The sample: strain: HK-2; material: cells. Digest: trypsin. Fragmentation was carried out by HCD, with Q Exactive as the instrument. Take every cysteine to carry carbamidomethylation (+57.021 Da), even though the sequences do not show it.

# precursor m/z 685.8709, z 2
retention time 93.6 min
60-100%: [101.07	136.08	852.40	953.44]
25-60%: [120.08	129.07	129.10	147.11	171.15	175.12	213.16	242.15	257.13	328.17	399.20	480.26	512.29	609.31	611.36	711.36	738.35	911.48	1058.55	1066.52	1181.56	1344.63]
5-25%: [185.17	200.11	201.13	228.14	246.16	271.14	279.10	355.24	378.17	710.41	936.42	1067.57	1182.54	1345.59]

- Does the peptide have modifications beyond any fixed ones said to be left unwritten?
  Modifications to report: none.

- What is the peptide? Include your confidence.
  1. AGLAFSLYQAMAK, 0.99

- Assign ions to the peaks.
  a2 = 101.07; imm(F) = 120.08; b2 = 129.07; y1-H2O = 129.10; imm(Y) = 136.08; y1 = 147.11; y2-NH3 = 201.13; b3 = 242.15; y6 = 711.36; y8 = 911.48; y9 = 1058.55

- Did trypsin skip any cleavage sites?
  No missed cleavages.

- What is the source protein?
  Serpin H1 (SERPINH1, P50454), residues 48 to 60.

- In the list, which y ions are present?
  y1, y6, y8 and y9.